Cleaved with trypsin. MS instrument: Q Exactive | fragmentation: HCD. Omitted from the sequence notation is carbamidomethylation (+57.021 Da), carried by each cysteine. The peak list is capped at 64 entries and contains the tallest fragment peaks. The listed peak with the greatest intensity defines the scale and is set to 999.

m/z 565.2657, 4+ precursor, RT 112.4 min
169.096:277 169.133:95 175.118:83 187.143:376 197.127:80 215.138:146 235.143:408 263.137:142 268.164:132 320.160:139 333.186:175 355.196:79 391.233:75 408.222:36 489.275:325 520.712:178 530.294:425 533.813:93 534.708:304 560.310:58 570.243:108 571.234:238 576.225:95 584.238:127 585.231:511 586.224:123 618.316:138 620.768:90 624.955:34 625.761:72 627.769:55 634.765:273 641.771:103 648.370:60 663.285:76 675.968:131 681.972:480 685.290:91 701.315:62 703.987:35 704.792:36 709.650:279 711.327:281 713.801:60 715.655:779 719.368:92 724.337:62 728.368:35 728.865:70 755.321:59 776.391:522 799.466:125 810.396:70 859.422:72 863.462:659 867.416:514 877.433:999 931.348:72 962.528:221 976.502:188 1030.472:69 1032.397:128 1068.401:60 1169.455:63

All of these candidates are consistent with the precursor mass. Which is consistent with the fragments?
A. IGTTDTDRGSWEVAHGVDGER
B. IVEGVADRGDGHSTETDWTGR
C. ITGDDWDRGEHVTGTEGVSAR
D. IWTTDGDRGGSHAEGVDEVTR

C, that is, ITGDDWDRGEHVTGTEGVSAR.

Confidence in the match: almost certain, 99%
Labelled peaks:
m/z 175.118: y1
m/z 187.143: a2
m/z 197.127: b2-H2O
m/z 215.138: b2
m/z 333.186: y3
m/z 489.275: y5
m/z 618.316: y6
m/z 641.771: b11(2+)
m/z 681.972: y19(3+)
m/z 715.655: y20(3+)
m/z 719.368: y7
m/z 728.368: y14(2+)
m/z 776.391: y8
m/z 859.422: y9-H2O
m/z 877.433: y9
m/z 976.502: y10
Apparently also in the isolation window: APVSGAAM(ox)GLIK, charge 2, m/z 565.81; its peaks: b2 169.096, b3 268.164, b4 355.196, y6 648.370, y9 863.462, y10 962.528